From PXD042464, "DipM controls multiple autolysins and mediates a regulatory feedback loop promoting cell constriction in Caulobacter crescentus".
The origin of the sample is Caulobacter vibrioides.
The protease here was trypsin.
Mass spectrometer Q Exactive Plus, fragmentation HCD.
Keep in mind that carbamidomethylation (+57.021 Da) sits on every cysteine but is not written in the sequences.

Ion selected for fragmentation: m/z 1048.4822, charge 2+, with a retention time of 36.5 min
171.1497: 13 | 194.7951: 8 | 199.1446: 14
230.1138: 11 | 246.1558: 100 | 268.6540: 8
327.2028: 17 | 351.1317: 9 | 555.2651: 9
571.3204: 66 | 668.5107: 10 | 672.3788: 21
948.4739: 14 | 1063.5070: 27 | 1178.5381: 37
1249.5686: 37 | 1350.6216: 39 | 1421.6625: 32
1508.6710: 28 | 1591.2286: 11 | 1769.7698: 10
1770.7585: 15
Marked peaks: a2 at 171.1497, b2 at 199.1446, internal QT at 230.1138, y2 at 246.1558, b3 at 327.2028, y5 at 571.3204, y8 at 948.4739, y9 at 1063.5070, y10 at 1178.5381, y11 at 1249.5686, y12 at 1350.6216, y13 at 1421.6625, y14 at 1508.6710, y16 at 1769.7698, y16 M+1 at 1770.7585
Call: VVQTCSATADDFETPIDAR - 0.99
Modified residues: only the fixed ones; Chemical formula: C87H138N24O34S; Explained intensity: 86%; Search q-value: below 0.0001; From protein: DNA-binding protein (CCNA_01430, A0A0H3C6I2); Location: 72-90